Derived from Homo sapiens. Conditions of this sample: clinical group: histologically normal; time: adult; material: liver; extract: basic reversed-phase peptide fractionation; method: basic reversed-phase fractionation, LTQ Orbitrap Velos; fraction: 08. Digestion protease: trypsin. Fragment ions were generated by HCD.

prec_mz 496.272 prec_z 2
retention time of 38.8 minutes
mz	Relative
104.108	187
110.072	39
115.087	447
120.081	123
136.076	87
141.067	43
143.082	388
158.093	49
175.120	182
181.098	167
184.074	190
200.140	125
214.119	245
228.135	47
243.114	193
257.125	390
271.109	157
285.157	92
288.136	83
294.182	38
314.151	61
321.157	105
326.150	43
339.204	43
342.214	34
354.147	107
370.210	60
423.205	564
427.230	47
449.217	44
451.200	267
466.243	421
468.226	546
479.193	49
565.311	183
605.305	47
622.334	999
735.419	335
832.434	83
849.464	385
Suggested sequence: (carb)-VNLGVGAYR
Confidence in the match: 99%
Mods: carbamylation on the N-terminus
Elemental formula: C43H70N14O13
Matched intensity: 62%
Neutral mass: 990.529 Da
Ion assignments:
* 115.087 = a1
* 136.076 = imm(Y)
* 143.082 = b1
* 158.093 = y1-NH3
* 175.120 = y1
* 200.140 = int(NL-CO)
* 214.119 = int(GVG)
* 228.135 = int(NL)
* 257.125 = b2
* 285.157 = int(NLG)
* 321.157 = y2-NH3
* 342.214 = a3
* 370.210 = b3
* 427.230 = b4
* 449.217 = y4-NH3
* 466.243 = y4
* 565.311 = y5
* 605.305 = y6-NH3
* 622.334 = y6
* 735.419 = y7
* 832.434 = y8-NH3
* 849.464 = y8